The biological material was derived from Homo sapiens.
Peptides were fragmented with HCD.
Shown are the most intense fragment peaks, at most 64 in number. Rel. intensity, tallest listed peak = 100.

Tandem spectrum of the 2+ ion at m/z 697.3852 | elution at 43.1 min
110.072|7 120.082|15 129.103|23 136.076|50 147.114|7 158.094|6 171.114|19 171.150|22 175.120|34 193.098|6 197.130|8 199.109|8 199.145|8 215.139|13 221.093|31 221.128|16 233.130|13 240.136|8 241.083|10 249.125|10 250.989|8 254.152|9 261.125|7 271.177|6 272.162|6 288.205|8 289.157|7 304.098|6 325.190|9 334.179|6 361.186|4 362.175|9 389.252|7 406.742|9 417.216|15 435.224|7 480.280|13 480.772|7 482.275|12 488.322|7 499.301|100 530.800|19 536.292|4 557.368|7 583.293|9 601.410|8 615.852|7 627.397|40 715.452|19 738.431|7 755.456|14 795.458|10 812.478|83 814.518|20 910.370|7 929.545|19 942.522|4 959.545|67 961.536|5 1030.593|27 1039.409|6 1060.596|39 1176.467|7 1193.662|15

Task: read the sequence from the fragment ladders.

Charge 2+ and m/z 697.3852 put the neutral mass of the precursor at 1392.756 Da.

y series, read from the C-terminus, starting from water plus a proton (19.018):
y1 175.120: +156.102 = R
y2 288.205: +113.085 = L/I
y4 499.301: +211.096 = a gap consistent with N + P
y5 627.397: +128.096 = K
y6 755.456: +128.059 = Q
y7 812.478: +57.022 = G
y8 959.545: +147.067 = F
y9 1060.596: +101.051 = T
Taking the last y ion from MH+ leaves 333.17 = a gap consistent with F + W

From a start of one proton (1.007), the b ions read from the N-terminal end:
b2 221.093: +220.086 = a gap consistent with G + Y
b3 334.179: +113.086 = L/I
b4 435.224: +101.045 = T

These singly charged ions give only part of the sequence: <gap 220.086>LTFGQK<gap 211.096>LR. L stands for leucine or isoleucine, which have the same mass.

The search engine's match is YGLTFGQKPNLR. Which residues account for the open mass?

The gap of 220.086 is YG, calculated 220.085.
The gap of 211.096 is PN, calculated 211.096.
Peptide mass: 1392.751 Da (calculated).

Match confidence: 99%
Peak labels:
m/z 175.120: y1
m/z 288.205: y2
m/z 499.301: y4
m/z 627.397: y5
m/z 755.456: y6
m/z 812.478: y7
m/z 406.742: y7++
m/z 959.545: y8
m/z 480.280: y8++
m/z 1060.596: y9
m/z 530.800: y9++
m/z 615.852: y11++
m/z 221.093: b2
m/z 334.179: b3
m/z 435.224: b4
m/z 158.094: y1-NH3
m/z 271.177: y2-NH3
m/z 482.275: y4-NH3
m/z 738.431: y6-NH3
m/z 795.458: y7-NH3
m/z 942.522: y8-NH3
m/z 417.216: b4-H2O
m/z 193.098: a2
m/z 171.114: int. GL
m/z 197.130: int. LT-H2O
m/z 215.139: int. LT
m/z 221.128: int. TF-CO
m/z 249.125: int. TF
m/z 254.152: int. GLT-H2O
m/z 272.162: int. GLT
m/z 325.190: int. PNL
m/z 120.082: imm(F)
m/z 136.076: imm(Y)